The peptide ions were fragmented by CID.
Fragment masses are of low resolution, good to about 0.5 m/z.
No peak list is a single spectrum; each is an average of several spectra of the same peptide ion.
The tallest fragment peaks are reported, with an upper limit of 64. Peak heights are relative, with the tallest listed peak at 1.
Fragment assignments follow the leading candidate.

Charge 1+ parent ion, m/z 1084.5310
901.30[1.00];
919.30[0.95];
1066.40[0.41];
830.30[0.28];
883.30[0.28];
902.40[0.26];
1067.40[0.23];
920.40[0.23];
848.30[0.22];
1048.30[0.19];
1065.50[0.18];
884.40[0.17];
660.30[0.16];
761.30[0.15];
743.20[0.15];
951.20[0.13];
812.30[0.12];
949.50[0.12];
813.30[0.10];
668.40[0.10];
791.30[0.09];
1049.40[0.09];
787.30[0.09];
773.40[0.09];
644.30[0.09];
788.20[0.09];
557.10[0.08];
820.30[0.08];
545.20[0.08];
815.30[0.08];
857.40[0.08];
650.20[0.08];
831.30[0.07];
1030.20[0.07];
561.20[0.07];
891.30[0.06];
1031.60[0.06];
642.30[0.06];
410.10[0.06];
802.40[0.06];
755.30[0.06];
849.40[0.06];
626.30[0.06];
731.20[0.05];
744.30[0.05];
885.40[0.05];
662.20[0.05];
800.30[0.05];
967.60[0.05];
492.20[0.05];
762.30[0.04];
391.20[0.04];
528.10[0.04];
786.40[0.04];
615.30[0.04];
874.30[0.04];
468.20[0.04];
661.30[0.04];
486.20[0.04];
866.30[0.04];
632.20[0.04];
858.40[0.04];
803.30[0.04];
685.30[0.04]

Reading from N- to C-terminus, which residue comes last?
Phenylalanine [F].

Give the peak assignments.
y7 815.30 | b5 545.20 | b6 +D 660.30 | b7 +T 761.30 | b8 +S 848.30 | b9 +A 919.30 | b6-H2O 642.30 | b8-H2O 830.30 | b9-H2O 901.30 | a8 820.30 | precursor-H2O 1066.40 | b6 13C 661.30 | b7 13C 762.30 | b8-H2O 13C 831.30 | b8 13C 849.40 | b9-H2O 13C 902.40 | b9 13C 920.40

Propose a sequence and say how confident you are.
VGLFQDTSAF
Confidence: 0.99